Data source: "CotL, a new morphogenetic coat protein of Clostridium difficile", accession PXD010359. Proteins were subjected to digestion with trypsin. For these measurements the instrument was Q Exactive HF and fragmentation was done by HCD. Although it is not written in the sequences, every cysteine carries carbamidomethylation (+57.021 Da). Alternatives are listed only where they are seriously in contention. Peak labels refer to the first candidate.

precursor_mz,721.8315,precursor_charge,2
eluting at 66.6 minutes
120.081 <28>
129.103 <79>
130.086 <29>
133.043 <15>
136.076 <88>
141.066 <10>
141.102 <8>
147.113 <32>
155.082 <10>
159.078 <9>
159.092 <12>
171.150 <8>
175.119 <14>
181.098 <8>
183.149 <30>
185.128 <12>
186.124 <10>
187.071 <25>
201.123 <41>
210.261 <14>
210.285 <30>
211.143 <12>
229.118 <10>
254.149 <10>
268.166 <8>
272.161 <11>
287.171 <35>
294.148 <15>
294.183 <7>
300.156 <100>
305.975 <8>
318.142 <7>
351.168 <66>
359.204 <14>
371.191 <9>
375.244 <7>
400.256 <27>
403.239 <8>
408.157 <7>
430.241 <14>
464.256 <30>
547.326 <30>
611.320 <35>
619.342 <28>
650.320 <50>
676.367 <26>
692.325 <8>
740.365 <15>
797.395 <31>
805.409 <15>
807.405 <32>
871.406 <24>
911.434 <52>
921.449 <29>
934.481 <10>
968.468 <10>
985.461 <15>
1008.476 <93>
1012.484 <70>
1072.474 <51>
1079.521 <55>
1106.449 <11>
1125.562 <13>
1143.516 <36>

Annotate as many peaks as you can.
147.113 y1, 294.148 y2, 351.168 y3, 464.256 y4, 611.320 y5, 740.365 y6, 871.406 y7, 1072.474 y9, 1143.516 y10, 187.071 b2, 300.156 b3, 371.191 b4, 129.103 y1-H2O, 130.086 y1-NH3, 287.171 y3-CH4SO, 400.256 y4-CH4SO, 547.326 y5-CH4SO, 676.367 y6-CH4SO, 807.405 y7-CH4SO, 921.449 y8-CH4SO, 1008.476 y9-CH4SO, 1079.521 y10-CH4SO, 159.078 a2, 272.161 a3, 408.157 internal MEF, 120.081 F immonium

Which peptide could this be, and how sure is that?
1. ADIASNMEFLGM[Oxidation]K (90%)

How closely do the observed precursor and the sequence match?
Error in ppm: -6.7 (calculated m/z 721.8363).

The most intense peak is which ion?
The signal at m/z 300.156 corresponds to b3, namely the first 3 residues (ADI), charge 1+.